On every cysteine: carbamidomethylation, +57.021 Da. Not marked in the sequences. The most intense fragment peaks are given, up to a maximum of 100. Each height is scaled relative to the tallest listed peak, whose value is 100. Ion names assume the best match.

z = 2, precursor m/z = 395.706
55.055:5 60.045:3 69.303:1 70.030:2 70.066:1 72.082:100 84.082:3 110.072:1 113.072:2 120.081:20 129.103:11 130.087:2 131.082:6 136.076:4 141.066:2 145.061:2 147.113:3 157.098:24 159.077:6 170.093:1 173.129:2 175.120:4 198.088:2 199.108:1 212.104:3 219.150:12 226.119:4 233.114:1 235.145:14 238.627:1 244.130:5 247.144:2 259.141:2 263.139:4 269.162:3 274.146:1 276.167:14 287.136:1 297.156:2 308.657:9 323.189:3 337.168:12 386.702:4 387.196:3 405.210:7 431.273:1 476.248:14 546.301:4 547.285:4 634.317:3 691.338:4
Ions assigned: 72.08 -> Imm-V, 157.10 -> b2, 276.17 -> y2, 476.25 -> y4, 337.17 -> y7-H2O++, 129.10 -> a2, 308.66 -> y6-H2O++, 405.21 -> y3, 131.08 -> int. SA-CO, 159.08 -> int. SA, 244.13 -> b3, 386.70 -> p-H2O++, 547.29 -> y5, 175.12 -> y1, 226.12 -> b3-H2O, 691.34 -> y7, 634.32 -> y6, 60.05 -> Imm-S, 387.20 -> p-NH3++, 297.16 -> b4-H2O, 141.07 -> int. SA-H2O, 145.06 -> int. GS, 259.14 -> y2-NH3, 238.63 -> y4++, 287.14 -> int. GSAA, 274.15 -> y5++
Ranking: {"VGSAAQ(deam)TR": "99%"}
Modifications: deamidation on Q6 | Theoretical neutral mass: 789.3981 Da | Bonds covered: 7 of 7 | Source protein: ATP synthase F(1) complex subunit alpha, mitochondrial (Atp5f1a, Q03265) | Position in protein: 417-424 | Taxon: Mus musculus | Precursor neutral mass: 789.397 Da | Order not fixed by the main ion series: none

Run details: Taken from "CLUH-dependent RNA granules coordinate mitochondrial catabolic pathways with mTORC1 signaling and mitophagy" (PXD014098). The origin of the sample is Mus musculus. Proteins extracted in 4% SDS, acetone precipitated, reduced/alkylated, LysC/trypsin digested, SDB-RPS StageTip desalted; Easy nLC 1000 with 50 cm C18 column, 240 min gradient, Q Exactive Plus DDA top10 HCD; MaxQuant LFQ. Experimental condition: material: primary hepatocytes; genotype: liver-specific Cluh knockout. Proteins were subjected to digestion with trypsin. Fragmented using HCD.